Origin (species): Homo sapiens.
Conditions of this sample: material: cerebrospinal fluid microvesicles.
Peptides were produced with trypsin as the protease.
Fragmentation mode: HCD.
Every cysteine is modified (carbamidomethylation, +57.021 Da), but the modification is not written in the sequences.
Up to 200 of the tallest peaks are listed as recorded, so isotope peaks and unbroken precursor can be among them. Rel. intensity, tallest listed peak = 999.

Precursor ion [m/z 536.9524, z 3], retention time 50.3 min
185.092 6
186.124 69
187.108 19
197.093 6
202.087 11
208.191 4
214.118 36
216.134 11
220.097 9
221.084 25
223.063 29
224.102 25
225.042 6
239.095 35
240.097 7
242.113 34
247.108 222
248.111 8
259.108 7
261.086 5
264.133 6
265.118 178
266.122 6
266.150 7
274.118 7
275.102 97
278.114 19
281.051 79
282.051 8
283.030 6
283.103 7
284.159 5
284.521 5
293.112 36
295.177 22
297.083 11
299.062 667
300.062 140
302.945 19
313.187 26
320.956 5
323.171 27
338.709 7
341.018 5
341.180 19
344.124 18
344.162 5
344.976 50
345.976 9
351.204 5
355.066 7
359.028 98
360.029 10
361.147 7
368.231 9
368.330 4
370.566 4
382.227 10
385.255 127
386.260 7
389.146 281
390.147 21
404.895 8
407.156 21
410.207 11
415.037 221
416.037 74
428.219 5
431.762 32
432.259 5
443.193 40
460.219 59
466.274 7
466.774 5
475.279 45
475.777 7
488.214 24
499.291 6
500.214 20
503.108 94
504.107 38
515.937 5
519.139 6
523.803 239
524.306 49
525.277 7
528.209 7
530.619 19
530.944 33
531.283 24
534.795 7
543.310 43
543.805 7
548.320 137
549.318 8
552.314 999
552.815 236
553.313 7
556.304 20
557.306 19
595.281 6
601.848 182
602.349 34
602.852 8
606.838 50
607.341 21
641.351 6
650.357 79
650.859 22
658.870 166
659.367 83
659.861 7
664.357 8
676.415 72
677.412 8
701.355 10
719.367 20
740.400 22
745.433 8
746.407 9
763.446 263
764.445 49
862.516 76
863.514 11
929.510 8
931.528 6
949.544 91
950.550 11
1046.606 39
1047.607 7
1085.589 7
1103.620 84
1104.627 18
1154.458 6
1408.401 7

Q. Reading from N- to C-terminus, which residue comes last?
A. Arginine (R).

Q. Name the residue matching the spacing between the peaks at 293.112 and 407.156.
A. That is a gap of 114.044, so it matches asparagine (N) (residue mass 114.043).

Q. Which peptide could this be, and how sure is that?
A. Q(+0.98)YNVGPSVSKYPLR
Certainty: secure, 99%

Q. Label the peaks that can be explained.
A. internal PS = 185.092, internal NV-CO = 186.124, internal SV = 187.108, internal NV = 214.118, internal SK = 216.134, internal GPS-H2O = 224.102, internal GPS = 242.113, a2+ = 265.118, a2+ M+1 = 266.122, y4-NH3++ = 266.150, b2-H2O+ = 275.102, internal YN = 278.114, internal PSV = 284.159, b2+ = 293.112, y5++ = 338.709, internal VGPS = 341.180, y3-NH3+ = 368.231, y6++ = 382.227, y3+ = 385.255, y3+ M+1 = 386.260, b3-H2O+ = 389.146, b3-H2O+ M+1 = 390.147, b3+ = 407.156, y7++ = 431.762, y8-H2O++ = 466.274, y8-H2O++ M+1 = 466.774, y8++ = 475.279, y8++ M+1 = 475.777, b4-H2O+ = 488.214, internal PSVSK = 499.291, y9++ = 523.803, y9++ M+1 = 524.306, precursor-H2O+++ = 530.944, precursor-H2O+++ M+1 = 531.283, y10-H2O++ = 543.310, y4+ = 548.320, y4+ M+1 = 549.318, y10++ = 552.314, y10++ M+1 = 552.815, y10++ M+2 = 553.313, y11++ = 601.848, y11++ M+1 = 602.349, y11++ M+2 = 602.852, y12-NH3++ = 650.357, y12-NH3++ M+1 = 650.859, y12++ = 658.870, y12++ M+1 = 659.367, y5+ = 676.415, y13++ = 740.400, y6-H2O+ = 745.433, y6+ = 763.446, y6+ M+1 = 764.445, y7+ = 862.516, y7+ M+1 = 863.514, y8-H2O+ = 931.528, y8+ = 949.544, y8+ M+1 = 950.550, y9+ = 1046.606, y9+ M+1 = 1047.607, y10+ = 1103.620, y10+ M+1 = 1104.627

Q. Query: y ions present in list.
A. y3, y4, y5, y6, y7, y8, y9, y10, y11, y12 and y13.